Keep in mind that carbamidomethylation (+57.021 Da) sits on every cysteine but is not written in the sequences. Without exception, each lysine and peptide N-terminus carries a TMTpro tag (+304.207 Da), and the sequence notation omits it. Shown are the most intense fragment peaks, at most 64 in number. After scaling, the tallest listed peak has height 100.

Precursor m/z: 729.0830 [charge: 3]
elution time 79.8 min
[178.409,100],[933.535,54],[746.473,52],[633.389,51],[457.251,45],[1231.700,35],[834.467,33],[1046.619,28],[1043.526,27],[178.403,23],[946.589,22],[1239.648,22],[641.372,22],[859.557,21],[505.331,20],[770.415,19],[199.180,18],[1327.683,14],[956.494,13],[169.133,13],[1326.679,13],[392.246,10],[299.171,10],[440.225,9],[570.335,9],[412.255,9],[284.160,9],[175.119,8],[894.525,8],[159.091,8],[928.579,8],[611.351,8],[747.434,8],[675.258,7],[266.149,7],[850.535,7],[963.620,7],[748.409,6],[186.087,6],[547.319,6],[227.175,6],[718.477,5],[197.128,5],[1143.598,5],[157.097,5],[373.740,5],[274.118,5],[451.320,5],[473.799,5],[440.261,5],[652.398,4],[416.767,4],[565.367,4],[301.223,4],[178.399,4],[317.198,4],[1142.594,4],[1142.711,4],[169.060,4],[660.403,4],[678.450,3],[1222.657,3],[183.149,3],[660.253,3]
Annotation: 175.119: y1 +R; 457.251: y4 +PNA; 570.335: y5 +I; 641.372: y6 +A; 770.415: y7 +E; 956.494: y8 +W; 1043.526: y9 +S; 1142.594: y10 +V; 1239.648: y11 +P; 1326.679: y12 +S; 392.246: b1 +S; 505.331: b2 +I; 633.389: b3 +Q; 746.473: b4 +L; 859.557: b5 +I; 946.589: b6 +S; 1142.711: b8 +PV; 440.225: y4-NH3; 928.579: b6-H2O; 718.477: a4; 169.133: int. PV-CO; 186.087: int. NA; 197.128: int. PV; 199.180: int. LI-CO; 227.175: int. LI; 266.149: int. SPV-H2O; 274.118: int. SW; 284.160: int. SPV; 159.091: immonium W; 1143.598: y10 iso1; 1327.683: y12 iso1
Candidates, best first: {"SIQLISPVSWEAIPNAR": "confident"}
Mods: only the fixed ones | Molecular formula: C93[13C]7H162N24[15N]2O28 | Theoretical neutral mass: 2184.2227 Da | Error: +2.0 ppm | Intensity explained: 54% | Bonds covered: 14 of 16 | Protein: Cleavage and polyadenylation specificity factor subunit 1 (CPSF1, Q10570) | Location: 1075-1091 | Precursor neutral mass: 2184.227 Da | Stretches of unproven order: P14-A16

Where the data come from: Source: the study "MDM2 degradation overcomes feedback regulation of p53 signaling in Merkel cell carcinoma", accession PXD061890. Organism(s): Homo sapiens. Digestion was done with trypsin. Precursors were fragmented using HCD; instrument: Orbitrap Fusion Lumos.